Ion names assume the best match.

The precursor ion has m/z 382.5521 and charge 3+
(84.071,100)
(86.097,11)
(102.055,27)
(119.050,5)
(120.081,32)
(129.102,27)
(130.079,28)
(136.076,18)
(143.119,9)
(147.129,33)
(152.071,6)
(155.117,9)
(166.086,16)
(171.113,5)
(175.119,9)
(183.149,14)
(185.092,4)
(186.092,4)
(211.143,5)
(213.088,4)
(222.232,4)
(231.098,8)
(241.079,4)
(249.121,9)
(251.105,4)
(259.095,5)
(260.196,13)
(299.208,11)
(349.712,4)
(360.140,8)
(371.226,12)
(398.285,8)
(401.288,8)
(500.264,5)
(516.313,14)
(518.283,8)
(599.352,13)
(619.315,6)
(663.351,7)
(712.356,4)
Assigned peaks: 260.196 [y2], 518.283 [y4], 299.208 [b3], 500.264 [b9^2], 129.102 [y1-18], 371.226 [y3-18], 211.143 [b2-17], 86.097 [L/I immonium], 102.055 [E immonium]
Sequence: KVAVETEELK, strong
Mods: none
Monoisotopic mass: 1144.6340 Da
Error: +0.5 ppm
Share of listed intensity explained: 23%
Protein's organism: Streptococcus pneumoniae
Order taken from the database: K1-A3, V4-T6

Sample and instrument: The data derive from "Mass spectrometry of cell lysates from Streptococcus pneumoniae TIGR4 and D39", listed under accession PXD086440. Species listed for the study: Streptococcus pneumoniae TIGR4 and Streptococcus pneumoniae D39. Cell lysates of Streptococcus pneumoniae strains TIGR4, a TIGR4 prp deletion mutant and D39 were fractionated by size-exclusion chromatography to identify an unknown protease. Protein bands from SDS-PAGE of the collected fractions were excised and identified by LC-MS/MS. Recorded for this sample: strain: TIGR4; genotype: wild type; material: cell lysate; extract: size-exclusion fractions 4-5, >10 kDa, SDS-PAGE band. Protein cleavage by trypsin. Instrument for these spectra: Q Exactive HF.